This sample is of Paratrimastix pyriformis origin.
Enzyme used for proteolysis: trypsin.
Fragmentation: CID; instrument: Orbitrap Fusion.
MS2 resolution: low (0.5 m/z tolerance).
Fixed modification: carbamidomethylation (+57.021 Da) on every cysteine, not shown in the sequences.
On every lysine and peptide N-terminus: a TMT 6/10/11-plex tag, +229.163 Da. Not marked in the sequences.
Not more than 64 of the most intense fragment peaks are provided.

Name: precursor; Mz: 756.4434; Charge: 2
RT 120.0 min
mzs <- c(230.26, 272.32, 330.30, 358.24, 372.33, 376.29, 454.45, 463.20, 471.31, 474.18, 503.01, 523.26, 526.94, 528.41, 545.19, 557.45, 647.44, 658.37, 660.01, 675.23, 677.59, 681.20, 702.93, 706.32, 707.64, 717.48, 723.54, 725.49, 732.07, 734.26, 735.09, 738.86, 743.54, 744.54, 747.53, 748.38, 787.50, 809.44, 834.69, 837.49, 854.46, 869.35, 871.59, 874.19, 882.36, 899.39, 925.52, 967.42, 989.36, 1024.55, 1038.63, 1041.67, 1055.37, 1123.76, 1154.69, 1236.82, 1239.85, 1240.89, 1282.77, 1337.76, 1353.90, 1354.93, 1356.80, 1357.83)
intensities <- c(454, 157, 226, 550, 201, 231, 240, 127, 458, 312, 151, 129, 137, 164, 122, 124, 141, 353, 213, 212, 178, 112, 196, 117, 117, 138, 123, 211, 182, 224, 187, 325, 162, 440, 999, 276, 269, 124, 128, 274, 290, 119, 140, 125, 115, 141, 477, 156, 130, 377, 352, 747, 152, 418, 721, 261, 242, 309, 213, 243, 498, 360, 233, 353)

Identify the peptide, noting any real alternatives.
#1 QLGFSYVVLTR 0.99

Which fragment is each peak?
y7 = 837.49, y9 = 1041.67, y10 = 1154.69, b1 = 358.24, b2 = 471.31, b3 = 528.41, b6 = 925.52, b7 = 1024.55, b8 = 1123.76, b9 = 1236.82, b10 = 1337.76, y3-NH3 = 372.33, b4-NH3 = 658.37, a1 = 330.30, a4 = 647.44, precursor-H2O²⁺ = 747.53

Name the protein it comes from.
Uncharacterized protein (PAPYR_1802, A0ABQ8US66), residues 6191 to 6201; number of other genes with the same peptide: 1.

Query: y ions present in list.
y7, y9 and y10.

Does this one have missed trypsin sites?
It has none.

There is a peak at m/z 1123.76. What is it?
m/z 1123.76, ion b8, the first 8 residues (QLGFSYVV), charge 1+.